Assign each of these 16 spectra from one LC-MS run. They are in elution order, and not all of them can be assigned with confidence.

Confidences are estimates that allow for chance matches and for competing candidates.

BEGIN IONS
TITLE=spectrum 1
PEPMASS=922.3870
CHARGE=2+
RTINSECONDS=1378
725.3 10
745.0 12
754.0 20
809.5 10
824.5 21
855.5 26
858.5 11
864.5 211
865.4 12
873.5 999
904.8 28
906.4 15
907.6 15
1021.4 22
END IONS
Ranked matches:
- [Gln->pyro-Glu]-QKS[Phospho]VSDDDSEETQKGK, 0.30
- [Gln->pyro-Glu]-QKSVS[Phospho]DDDSEETQKGK, 0.25
Identified fragments, assuming the first:
| m/z | ion |
|---|---|
| 1021.4 | y9+ |
| 725.3 | b7-H3PO4+ |
| 873.5 | parent-H3PO4++ |

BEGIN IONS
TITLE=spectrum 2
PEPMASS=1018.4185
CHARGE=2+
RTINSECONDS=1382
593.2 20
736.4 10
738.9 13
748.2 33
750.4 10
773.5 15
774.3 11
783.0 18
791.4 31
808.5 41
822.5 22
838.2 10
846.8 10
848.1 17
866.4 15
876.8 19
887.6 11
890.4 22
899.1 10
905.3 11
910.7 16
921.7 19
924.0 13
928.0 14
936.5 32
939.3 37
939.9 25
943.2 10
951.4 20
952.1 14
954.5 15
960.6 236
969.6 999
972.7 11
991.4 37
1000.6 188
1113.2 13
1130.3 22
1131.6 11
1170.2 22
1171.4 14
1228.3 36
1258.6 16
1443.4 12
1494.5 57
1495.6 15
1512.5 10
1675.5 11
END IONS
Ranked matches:
- TGSES[Phospho]PKVC[Carbamidomethyl]SDQSSGSGTGK, 0.75
- TGS[Phospho]ESPKVC[Carbamidomethyl]SDQSSGSGTGK, 0.20
Identified fragments, assuming the first:
| m/z | ion |
|---|---|
| 593.2 | y7+ |
| 1170.2 | y12+ |
| 1494.5 | y15+ |
| 939.3 | y18++ |
| 1228.3 | b11+ |
| 1443.4 | b13+ |
| 791.4 | y9-NH3+ |
| 890.4 | y18-H3PO4++ |
| 1130.3 | b11-H3PO4+ |
| 969.6 | parent-H3PO4++ |
| 1171.4 | y12+ 13C |
| 1495.6 | y15+ 13C |

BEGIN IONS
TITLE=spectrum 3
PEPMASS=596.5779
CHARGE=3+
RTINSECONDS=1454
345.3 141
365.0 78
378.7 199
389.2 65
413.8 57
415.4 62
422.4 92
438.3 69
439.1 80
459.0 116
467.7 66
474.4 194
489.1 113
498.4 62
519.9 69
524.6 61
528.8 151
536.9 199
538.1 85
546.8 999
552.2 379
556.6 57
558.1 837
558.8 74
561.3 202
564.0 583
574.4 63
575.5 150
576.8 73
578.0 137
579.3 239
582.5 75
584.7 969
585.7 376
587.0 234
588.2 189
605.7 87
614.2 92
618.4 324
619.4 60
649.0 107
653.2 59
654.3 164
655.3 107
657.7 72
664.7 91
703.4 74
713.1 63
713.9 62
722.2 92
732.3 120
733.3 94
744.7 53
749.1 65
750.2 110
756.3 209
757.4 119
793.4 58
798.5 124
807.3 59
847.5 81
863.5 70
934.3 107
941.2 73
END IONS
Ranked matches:
- DSGRGDS[Phospho]VSDNGSEAVR, 0.90
Identified fragments:
| m/z | ion |
|---|---|
| 345.3 | y3+ |
| 474.4 | y4+ |
| 561.3 | y5+ |
| 618.4 | y6+ |
| 732.3 | y7+ |
| 847.5 | y8+ |
| 934.3 | y9+ |
| 467.7 | y9++ |
| 793.4 | y15++ |
| 941.2 | b9+ |
| 528.8 | b10++ |
| 614.2 | b12++ |
| 657.7 | b13++ |
| 722.2 | b14++ |
| 807.3 | b16++ |
| 422.4 | b9-H3PO4++ |
| 536.9 | b11-H3PO4++ |
| 798.5 | b16-H2O++ |
| 564.0 | parent-H3PO4+++ |
| 619.4 | y6+ 13C |

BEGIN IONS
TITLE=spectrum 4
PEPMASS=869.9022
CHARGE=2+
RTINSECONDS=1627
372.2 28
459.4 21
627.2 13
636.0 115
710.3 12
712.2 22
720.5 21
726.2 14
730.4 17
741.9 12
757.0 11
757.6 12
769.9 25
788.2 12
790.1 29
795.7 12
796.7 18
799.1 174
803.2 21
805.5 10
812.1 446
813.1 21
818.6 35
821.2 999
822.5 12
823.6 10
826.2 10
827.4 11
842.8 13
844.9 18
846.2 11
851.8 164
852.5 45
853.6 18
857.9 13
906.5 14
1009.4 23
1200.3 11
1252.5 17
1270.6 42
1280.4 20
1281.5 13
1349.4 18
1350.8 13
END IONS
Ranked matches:
- LSTS[Phospho]PATRDEAASPGAK, 0.80
- LST[Phospho]SPATRDEAASPGAK, 0.10
Identified fragments, assuming the first:
| m/z | ion |
|---|---|
| 372.2 | y4+ |
| 459.4 | y5+ |
| 1270.6 | y13+ |
| 636.0 | y13++ |
| 769.9 | y15++ |
| 1009.4 | b9+ |
| 720.5 | b7-H2O+ |
| 821.2 | parent-H3PO4++ |

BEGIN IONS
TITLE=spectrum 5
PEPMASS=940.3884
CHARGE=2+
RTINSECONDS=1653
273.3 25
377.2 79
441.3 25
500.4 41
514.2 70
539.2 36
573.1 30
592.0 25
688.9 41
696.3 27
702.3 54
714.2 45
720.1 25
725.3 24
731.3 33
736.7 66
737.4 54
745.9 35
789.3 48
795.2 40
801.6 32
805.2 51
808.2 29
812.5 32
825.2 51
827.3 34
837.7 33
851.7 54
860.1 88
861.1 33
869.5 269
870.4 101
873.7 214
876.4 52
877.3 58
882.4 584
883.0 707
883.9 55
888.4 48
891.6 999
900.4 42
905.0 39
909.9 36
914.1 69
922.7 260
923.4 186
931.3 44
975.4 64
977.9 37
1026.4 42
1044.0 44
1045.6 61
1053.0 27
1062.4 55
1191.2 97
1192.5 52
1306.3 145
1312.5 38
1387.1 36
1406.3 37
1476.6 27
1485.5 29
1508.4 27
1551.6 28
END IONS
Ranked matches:
- AGYTT[Phospho]DESSSSSLHTTR, 0.55
- AGYT[Phospho]TDESSSSSLHTTR, 0.40
Identified fragments, assuming the first:
| m/z | ion |
|---|---|
| 377.2 | y3+ |
| 514.2 | y4+ |
| 714.2 | y6+ |
| 888.4 | y8+ |
| 975.4 | y9+ |
| 1062.4 | y10+ |
| 1306.3 | y12+ |
| 876.4 | y15++ |
| 696.3 | y6-H2O+ |
| 745.9 | y14-H3PO4++ |
| 827.3 | y15-H3PO4++ |
| 720.1 | b7-H3PO4+ |
| 1485.5 | b14-H2O+ |
| 891.6 | parent-H3PO4++ |

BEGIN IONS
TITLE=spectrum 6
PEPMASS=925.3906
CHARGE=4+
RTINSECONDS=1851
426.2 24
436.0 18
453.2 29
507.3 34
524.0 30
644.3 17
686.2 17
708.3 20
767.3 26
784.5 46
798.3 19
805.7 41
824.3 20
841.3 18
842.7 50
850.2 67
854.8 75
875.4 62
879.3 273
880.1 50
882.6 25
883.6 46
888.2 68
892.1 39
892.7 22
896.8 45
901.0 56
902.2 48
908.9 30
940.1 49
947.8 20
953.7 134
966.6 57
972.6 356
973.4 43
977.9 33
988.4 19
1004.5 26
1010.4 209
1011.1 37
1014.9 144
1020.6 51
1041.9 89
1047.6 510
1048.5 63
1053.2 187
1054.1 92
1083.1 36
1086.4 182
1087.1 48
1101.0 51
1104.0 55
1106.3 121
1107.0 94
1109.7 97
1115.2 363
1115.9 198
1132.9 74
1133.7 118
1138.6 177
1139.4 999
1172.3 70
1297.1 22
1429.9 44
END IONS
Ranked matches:
- NAVASVQNGPGGGTS[Phospho]SSSIGNASKSDESGAEETDKS[Phospho]R, 0.10
- NAVASVQNGPGGGTSSSS[Phospho]IGNASKSDESGAEETDKS[Phospho]R, 0.05
- NAVASVQNGPGGGTSS[Phospho]SSIGNASKSDESGAEETDKS[Phospho]R, 0.05
- NAVASVQNGPGGGTSSS[Phospho]SIGNASKSDESGAEETDKS[Phospho]R, 0.05
Identified fragments, assuming the first:
| m/z | ion |
|---|---|
| 686.2 | y5+ |
| 972.6 | y29+++ |
| 1010.4 | y30+++ |
| 1053.2 | y31+++ |
| 1086.4 | y32+++ |
| 1115.2 | y33+++ |
| 784.5 | b8+ |
| 453.2 | y3-NH3+ |
| 1106.3 | y34-H3PO4+++ |
| 426.2 | b5-NH3+ |

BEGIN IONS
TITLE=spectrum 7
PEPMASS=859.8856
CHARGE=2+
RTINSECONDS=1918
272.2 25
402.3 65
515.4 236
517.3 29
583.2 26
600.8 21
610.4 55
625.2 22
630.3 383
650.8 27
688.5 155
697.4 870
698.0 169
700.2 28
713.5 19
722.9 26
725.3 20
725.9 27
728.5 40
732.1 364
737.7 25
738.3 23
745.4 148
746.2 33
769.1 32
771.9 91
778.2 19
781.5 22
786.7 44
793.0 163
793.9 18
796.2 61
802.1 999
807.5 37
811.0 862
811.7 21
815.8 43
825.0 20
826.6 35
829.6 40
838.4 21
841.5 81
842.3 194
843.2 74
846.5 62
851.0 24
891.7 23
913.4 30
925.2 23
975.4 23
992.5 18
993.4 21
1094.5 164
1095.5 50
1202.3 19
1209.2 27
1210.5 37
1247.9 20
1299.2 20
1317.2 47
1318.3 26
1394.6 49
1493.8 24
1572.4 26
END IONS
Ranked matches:
- ASS[Phospho]PSDTFSNKDGVVK, 0.95
Identified fragments:
| m/z | ion |
|---|---|
| 402.3 | y4+ |
| 517.3 | y5+ |
| 846.5 | y8+ |
| 993.4 | y9+ |
| 1094.5 | y10+ |
| 697.4 | y13++ |
| 625.2 | b6+ |
| 975.4 | y9-H2O+ |
| 732.1 | y14-H3PO4++ |
| 771.9 | y14-H2O++ |
| 610.4 | b12-H3PO4++ |
| 688.5 | b14-H3PO4++ or y13-H2O++ |
| 811.0 | parent-H3PO4++ |
| 851.0 | parent-H2O++ |
| 1095.5 | y10+ 13C |

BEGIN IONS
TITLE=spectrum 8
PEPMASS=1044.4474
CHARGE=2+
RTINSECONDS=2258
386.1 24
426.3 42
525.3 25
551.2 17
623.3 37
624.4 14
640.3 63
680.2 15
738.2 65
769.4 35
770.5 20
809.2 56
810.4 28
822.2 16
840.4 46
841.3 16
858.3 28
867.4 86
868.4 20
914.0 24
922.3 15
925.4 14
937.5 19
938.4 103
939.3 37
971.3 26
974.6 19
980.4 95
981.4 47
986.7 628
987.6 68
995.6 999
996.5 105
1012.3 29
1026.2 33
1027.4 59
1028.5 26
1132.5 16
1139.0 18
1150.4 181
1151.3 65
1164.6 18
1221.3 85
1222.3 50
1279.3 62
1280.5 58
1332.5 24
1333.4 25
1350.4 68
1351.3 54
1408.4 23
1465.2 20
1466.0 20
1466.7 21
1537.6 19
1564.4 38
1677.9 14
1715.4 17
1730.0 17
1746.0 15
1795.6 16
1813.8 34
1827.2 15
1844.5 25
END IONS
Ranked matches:
- RSS[Phospho]LVDEAPEDEEFEQK, 0.50
- RS[Phospho]SLVDEAPEDEEFEQK, 0.45
Identified fragments, assuming the first:
| m/z | ion |
|---|---|
| 551.2 | y4+ |
| 680.2 | y5+ |
| 809.2 | y6+ |
| 1150.4 | y9+ |
| 1221.3 | y10+ |
| 1350.4 | y11+ |
| 1564.4 | y13+ |
| 1844.5 | y15+ |
| 623.3 | b5+ |
| 738.2 | b6+ |
| 867.4 | b7+ |
| 938.4 | b8+ |
| 1279.3 | b11+ |
| 1408.4 | b12+ |
| 971.3 | b16++ |
| 386.1 | y3-H2O+ |
| 1332.5 | y11-H2O+ |
| 1333.4 | y11-NH3+ |
| 426.3 | b4-H3PO4+ |
| 525.3 | b5-H3PO4+ |
| 640.3 | b6-H3PO4+ |
| 840.4 | b8-H3PO4+ |
| 1795.6 | b15-H2O+ |
| 858.3 | b15-H3PO4++ |
| 995.6 | parent-H3PO4++ |
| 624.4 | b5+ 13C |
| 810.4 | y6+ 13C |
| 841.3 | b8-H3PO4+ 13C |
| 868.4 | b7+ 13C |
| 939.3 | b8+ 13C |
| 1151.3 | y9+ 13C |
| 1222.3 | y10+ 13C |
| 1280.5 | b11+ 13C |
| 1351.3 | y11+ 13C |

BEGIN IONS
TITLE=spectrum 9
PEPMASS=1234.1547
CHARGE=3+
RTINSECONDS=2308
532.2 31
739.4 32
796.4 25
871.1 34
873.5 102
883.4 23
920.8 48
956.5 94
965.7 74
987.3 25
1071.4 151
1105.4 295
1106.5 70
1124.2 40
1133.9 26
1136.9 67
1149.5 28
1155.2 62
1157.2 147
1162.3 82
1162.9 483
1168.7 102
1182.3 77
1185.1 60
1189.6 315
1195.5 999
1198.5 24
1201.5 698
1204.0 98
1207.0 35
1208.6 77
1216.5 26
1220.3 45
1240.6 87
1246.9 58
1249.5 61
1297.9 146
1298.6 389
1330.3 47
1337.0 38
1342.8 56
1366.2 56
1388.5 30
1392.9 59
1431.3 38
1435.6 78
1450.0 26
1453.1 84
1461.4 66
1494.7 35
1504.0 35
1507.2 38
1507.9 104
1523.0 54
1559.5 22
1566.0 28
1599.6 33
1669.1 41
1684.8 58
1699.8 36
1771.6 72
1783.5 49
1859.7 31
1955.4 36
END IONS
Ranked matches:
- SQGC[Carbamidomethyl]HPESSS[Phospho]APSS[Phospho]PDALHTDTADPVLGC[Carbamidomethyl]SEESK, 0.35
- SQGC[Carbamidomethyl]HPESS[Phospho]SAPSS[Phospho]PDALHTDTADPVLGC[Carbamidomethyl]SEESK, 0.20
- S[Phospho]QGC[Carbamidomethyl]HPESSSAPSS[Phospho]PDALHTDTADPVLGC[Carbamidomethyl]SEESK, 0.15
- SQGC[Carbamidomethyl]HPES[Phospho]SSAPSS[Phospho]PDALHTDTADPVLGC[Carbamidomethyl]SEESK, 0.10
Identified fragments, assuming the first:
| m/z | ion |
|---|---|
| 739.4 | y6+ |
| 1105.4 | y10+ |
| 1507.9 | y14+ |
| 965.7 | y18++ |
| 1071.4 | y20++ |
| 1366.2 | y25++ |
| 1162.9 | y32+++ |
| 883.4 | b8+ |
| 1208.6 | b11+ |
| 1559.5 | b14+ |
| 1771.6 | b16+ |
| 1298.6 | b24++ |
| 956.5 | y18-H2O++ |
| 1149.5 | y22-H3PO4++ |
| 1189.6 | y22-H2O++ |
| 1461.4 | b14-H3PO4+ |
| 1249.5 | b24-H3PO4++ |
| 1297.9 | b25-H3PO4++ |
| 1453.1 | y27++ or b27++ |
| 1201.5 | parent-H3PO4+++ |
| 1106.5 | y10+ 13C |

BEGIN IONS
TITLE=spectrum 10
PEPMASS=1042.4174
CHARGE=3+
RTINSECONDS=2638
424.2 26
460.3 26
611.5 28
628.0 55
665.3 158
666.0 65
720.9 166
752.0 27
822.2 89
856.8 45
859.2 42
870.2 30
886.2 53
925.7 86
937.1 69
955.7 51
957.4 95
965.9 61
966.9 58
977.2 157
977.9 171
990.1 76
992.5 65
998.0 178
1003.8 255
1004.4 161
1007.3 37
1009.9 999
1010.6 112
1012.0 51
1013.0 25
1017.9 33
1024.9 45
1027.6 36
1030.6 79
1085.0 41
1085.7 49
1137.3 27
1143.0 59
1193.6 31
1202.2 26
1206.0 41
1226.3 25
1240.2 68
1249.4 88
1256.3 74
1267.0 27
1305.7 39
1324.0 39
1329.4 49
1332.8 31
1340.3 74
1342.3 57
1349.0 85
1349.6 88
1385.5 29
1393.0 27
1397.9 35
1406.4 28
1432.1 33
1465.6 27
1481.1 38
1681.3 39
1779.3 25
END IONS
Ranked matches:
- ASATSLS[Phospho]GSDS[Phospho]ETEGKQPC[Carbamidomethyl]SDDFKDAFK, 0.25
- ASATSLSGS[Phospho]DS[Phospho]ETEGKQPC[Carbamidomethyl]SDDFKDAFK, 0.25
- ASATS[Phospho]LSGSDS[Phospho]ETEGKQPC[Carbamidomethyl]SDDFKDAFK, 0.10
- ASATSLSGS[Phospho]DSET[Phospho]EGKQPC[Carbamidomethyl]SDDFKDAFK, 0.10
Identified fragments, assuming the first:
| m/z | ion |
|---|---|
| 665.3 | y11++ |
| 822.2 | y14++ |
| 937.1 | y16++ |
| 1085.0 | y18++ |
| 957.4 | b10+ |
| 1027.6 | b19++ |
| 1249.4 | y22-H3PO4++ |
| 1305.7 | y23-H3PO4++ |
| 1349.0 | y24-H3PO4++ |
| 1256.3 | b13-H3PO4+ |
| 1385.5 | b14-H3PO4+ |
| 1009.9 | parent-H3PO4+++ |

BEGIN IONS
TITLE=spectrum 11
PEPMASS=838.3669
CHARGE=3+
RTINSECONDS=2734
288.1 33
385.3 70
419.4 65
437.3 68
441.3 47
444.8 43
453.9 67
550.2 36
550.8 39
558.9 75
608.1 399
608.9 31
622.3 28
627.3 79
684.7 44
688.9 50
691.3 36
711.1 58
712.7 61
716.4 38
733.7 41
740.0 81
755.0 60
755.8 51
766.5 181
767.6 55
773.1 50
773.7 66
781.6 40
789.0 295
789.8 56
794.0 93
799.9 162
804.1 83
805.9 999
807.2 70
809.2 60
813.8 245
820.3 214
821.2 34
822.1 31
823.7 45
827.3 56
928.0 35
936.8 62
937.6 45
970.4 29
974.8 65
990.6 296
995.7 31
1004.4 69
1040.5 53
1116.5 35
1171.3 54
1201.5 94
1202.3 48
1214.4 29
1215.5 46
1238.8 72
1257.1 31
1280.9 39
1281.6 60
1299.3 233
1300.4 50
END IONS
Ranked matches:
- TDS[Phospho]GSLRQDMQPLS[Phospho]PISVHER, 0.40
- T[Phospho]DSGSLRQDMQPLS[Phospho]PISVHER, 0.40
- TDSGS[Phospho]LRQDMQPLS[Phospho]PISVHER, 0.15
Identified fragments, assuming the first:
| m/z | ion |
|---|---|
| 627.3 | y5+ |
| 1004.4 | y8+ |
| 1214.4 | y10+ |
| 608.1 | y10++ |
| 766.5 | y19+++ |
| 1040.5 | b9+ |
| 1171.3 | b10+ |
| 1299.3 | b11+ |
| 820.3 | y7-NH3+ |
| 1116.5 | y10-H3PO4+ |
| 558.9 | y10-H3PO4++ |
| 827.3 | b8-H3PO4+ |
| 1201.5 | b11-H3PO4+ |
| 789.8 | b14-H3PO4++ |
| 805.9 | parent-H3PO4+++ |
| 821.2 | y7-NH3+ 13C |
| 1300.4 | b11+ 13C |

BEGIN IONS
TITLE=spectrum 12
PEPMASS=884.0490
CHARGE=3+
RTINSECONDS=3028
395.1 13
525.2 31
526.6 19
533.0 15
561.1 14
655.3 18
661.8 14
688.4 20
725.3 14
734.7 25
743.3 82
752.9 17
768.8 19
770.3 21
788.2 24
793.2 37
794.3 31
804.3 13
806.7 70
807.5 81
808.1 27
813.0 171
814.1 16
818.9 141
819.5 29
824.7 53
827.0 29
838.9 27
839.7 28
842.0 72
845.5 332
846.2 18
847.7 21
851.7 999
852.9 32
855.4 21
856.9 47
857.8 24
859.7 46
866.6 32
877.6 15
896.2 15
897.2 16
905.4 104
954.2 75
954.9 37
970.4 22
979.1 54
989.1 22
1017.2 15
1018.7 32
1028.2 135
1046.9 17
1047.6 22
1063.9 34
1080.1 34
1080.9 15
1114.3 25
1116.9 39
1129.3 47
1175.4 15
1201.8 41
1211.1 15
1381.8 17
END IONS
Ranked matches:
- TEYMAFPKPFES[Phospho]SSS[Phospho]LGAEKQR, 0.15
- TEYMAFPKPFESSS[Phospho]S[Phospho]LGAEKQR, 0.15
- TEYMAFPKPFES[Phospho]SS[Phospho]SLGAEKQR, 0.15
- TEYMAFPKPFESS[Phospho]S[Phospho]SLGAEKQR, 0.15
Identified fragments, assuming the first:
| m/z | ion |
|---|---|
| 688.4 | y6+ |
| 1028.2 | y17++ |
| 1129.3 | y19++ |
| 807.5 | y20+++ |
| 525.2 | b4+ |
| 743.3 | b6+ |
| 856.9 | y15-H3PO4++ |
| 905.4 | y16-H3PO4++ |
| 979.1 | y17-H3PO4++ |
| 1080.1 | y19-H3PO4++ |
| 1047.6 | b9-H2O+ |
| 851.7 | parent-H3PO4+++ |

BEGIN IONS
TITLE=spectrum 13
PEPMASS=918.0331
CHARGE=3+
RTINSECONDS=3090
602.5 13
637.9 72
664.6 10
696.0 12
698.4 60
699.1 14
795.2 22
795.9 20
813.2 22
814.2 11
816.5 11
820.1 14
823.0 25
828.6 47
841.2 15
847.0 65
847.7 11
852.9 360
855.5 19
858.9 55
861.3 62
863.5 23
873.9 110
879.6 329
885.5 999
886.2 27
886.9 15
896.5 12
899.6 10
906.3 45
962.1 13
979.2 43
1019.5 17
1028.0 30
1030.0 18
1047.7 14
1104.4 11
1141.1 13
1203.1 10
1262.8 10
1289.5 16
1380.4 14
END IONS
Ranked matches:
- GNGS[Phospho]GGSRENS[Phospho]TVDFSKVDMNFMR, 0.25
- GNGSGGS[Phospho]RENS[Phospho]TVDFSKVDMNFMR, 0.20
- GNGS[Phospho]GGSRENST[Phospho]VDFSKVDMNFMR, 0.10
- GNGS[Phospho]GGS[Phospho]RENSTVDFSKVDMNFMR, 0.10
Identified fragments, assuming the first:
| m/z | ion |
|---|---|
| 698.4 | y5+ |
| 637.9 | y10++ |
| 861.3 | y22+++ |
| 1028.0 | b19++ |
| 828.6 | y22-H3PO4+++ |
| 979.2 | b19-H3PO4++ |
| 885.5 | parent-H3PO4+++ |

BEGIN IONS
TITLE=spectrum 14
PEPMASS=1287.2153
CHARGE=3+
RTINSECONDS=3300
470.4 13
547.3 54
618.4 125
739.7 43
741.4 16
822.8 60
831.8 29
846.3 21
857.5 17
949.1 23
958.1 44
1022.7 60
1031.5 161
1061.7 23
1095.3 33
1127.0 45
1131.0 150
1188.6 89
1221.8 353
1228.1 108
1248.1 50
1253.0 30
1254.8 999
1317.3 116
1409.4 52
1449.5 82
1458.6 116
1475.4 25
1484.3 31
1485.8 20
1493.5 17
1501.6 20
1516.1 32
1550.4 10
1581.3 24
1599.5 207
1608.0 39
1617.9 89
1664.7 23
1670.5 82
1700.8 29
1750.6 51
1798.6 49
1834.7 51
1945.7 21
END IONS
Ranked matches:
- SAFKLDS[Phospho]DS[Phospho]DEEDAQFFSMASGVPQTPAPEPSRR, 0.90
Identified fragments:
| m/z | ion |
|---|---|
| 741.4 | y6+ |
| 618.4 | y11++ |
| 739.7 | y14++ |
| 958.1 | y18++ |
| 1031.5 | y19++ |
| 1095.3 | y20++ |
| 1131.0 | y21++ |
| 1188.6 | y22++ |
| 1253.0 | y23++ |
| 1317.3 | y24++ |
| 1458.6 | y26++ |
| 547.3 | b5+ |
| 1484.3 | b12+ |
| 1599.5 | b13+ |
| 1670.5 | b14+ |
| 1798.6 | b15+ |
| 1945.7 | b16+ |
| 949.1 | y18-H2O++ |
| 1022.7 | y19-H2O++ |
| 1449.5 | y26-H2O++ |
| 1608.0 | y29-H3PO4++ |
| 846.3 | b8-H3PO4+ |
| 1501.6 | b13-H3PO4+ |
| 1581.3 | b13-H2O+ |
| 1700.8 | b15-H3PO4+ |
| 1475.4 | b27-H3PO4++ |
| 1254.8 | parent-H3PO4+++ |

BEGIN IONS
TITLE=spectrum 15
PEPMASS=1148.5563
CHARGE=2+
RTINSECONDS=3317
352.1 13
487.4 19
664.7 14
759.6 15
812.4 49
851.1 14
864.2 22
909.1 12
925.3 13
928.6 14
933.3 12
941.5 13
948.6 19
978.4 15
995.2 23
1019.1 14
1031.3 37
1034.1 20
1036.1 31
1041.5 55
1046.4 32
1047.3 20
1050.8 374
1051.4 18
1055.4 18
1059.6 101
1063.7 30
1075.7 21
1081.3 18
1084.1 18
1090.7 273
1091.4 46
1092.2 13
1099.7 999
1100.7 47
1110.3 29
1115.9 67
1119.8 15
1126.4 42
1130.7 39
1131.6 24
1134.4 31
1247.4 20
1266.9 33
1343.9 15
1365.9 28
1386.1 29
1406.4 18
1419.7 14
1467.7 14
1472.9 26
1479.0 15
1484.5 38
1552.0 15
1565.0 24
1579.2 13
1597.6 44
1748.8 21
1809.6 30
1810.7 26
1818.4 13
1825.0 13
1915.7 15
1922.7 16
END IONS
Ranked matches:
- RGS[Phospho]S[Phospho]PGSLEIPKDLPDILNK, 0.70
- RGSS[Phospho]PGS[Phospho]LEIPKDLPDILNK, 0.20
- RGS[Phospho]SPGS[Phospho]LEIPKDLPDILNK, 0.10
Identified fragments, assuming the first:
| m/z | ion |
|---|---|
| 812.4 | y7+ |
| 1748.8 | y16+ |
| 1031.3 | b9+ |
| 1484.5 | b13+ |
| 1597.6 | b14+ |
| 933.3 | b9-H3PO4+ |
| 1046.4 | b10-H3PO4+ |
| 1126.4 | b10-H2O+ |
| 1099.7 | parent-H3PO4++ |
| 1047.3 | b10-H3PO4+ 13C |

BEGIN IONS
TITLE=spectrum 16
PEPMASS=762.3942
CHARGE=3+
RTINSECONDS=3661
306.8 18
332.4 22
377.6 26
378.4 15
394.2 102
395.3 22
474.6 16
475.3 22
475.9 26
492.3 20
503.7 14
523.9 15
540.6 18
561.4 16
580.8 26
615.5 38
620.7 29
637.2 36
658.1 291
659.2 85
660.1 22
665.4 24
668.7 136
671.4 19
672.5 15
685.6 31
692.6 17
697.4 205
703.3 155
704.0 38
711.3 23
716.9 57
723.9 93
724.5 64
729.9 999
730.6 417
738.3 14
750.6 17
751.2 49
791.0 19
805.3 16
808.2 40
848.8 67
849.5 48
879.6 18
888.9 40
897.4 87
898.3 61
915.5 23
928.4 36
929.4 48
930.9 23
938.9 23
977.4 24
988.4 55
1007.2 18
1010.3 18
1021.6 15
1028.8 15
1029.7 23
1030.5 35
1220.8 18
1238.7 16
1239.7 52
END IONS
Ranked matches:
- GPRT[Phospho]PS[Phospho]PPPPILEDIILGKK, 0.99
Identified fragments:
| m/z | ion |
|---|---|
| 332.4 | y3+ |
| 915.5 | y8+ |
| 668.7 | y12++ |
| 716.9 | y13++ |
| 492.3 | b4+ |
| 977.4 | b17++ |
| 938.9 | y17-H3PO4++ |
| 394.2 | b4-H3PO4+ |
| 658.1 | b6-H3PO4+ |
| 928.4 | b17-H3PO4++ |
| 897.4 | y16++ or y8-H2O+ |
| 729.9 | parent-H3PO4+++ |
| 395.3 | b4-H3PO4+ 13C |
| 659.2 | b6-H3PO4+ 13C |

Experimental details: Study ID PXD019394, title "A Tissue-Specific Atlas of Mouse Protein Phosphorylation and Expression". Sampled organism(s): Mus musculus. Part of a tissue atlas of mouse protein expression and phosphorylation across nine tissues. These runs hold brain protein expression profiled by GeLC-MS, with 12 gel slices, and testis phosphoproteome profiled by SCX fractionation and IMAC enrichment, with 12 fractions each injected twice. Experimental condition: run type: fraction series; material: testis; extract: phosphopeptides, SCX-IMAC enrichment; fraction: 8. The protease used was trypsin. The mass spectrometer used was LTQ Orbitrap, with CID as the fragmentation method. Fragment masses are of low resolution, good to about 0.5 m/z.